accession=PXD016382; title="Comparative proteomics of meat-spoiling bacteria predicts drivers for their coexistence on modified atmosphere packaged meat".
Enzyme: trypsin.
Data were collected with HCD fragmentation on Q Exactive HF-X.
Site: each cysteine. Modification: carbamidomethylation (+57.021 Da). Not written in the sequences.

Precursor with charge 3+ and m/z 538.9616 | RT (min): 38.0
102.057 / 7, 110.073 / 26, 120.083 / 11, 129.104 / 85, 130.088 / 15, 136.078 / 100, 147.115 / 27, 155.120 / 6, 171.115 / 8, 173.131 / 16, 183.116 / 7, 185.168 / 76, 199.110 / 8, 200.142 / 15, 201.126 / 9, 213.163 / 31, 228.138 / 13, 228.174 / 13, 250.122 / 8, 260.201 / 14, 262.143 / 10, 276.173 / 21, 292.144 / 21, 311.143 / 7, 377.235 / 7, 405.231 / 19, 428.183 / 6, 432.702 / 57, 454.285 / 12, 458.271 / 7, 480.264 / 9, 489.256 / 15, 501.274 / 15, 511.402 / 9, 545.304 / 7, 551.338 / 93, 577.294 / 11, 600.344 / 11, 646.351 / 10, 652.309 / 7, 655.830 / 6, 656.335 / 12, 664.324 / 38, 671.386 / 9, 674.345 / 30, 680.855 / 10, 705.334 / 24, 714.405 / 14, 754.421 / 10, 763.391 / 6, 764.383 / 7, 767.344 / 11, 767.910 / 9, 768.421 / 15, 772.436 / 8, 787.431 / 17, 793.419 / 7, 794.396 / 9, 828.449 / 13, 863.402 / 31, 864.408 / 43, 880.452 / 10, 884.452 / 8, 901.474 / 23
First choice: KSIESELNYPGHIK - near certain
Theoretical neutral mass: 1613.8413 Da
Error: +13.4 ppm
Explained intensity: 48%
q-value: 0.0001
Protein match: Ribonuclease Y (rny, A0A1D2LR56)
Location: 493-506
Species: Brochothrix thermosphacta
Measured neutral mass: 1613.863 Da
Fragment annotation: 136.08 = imm(Y), 551.34 = y5, 129.10 = y1-H2O, 674.35 = b6, 147.12 = y1, 110.07 = imm(H), 901.47 = b8, 292.14 = internal PGH, 276.17 = y5^2, 405.23 = internal PGHI, 787.43 = b7, 130.09 = y1-NH3, 714.41 = y6, 260.20 = y2, 828.45 = y7, 656.34 = b6-H2O, 454.29 = y4, 646.35 = a6, 884.45 = b8-NH3, 199.11 = b2-NH3, 102.06 = imm(E), 458.27 = b4, 545.30 = b5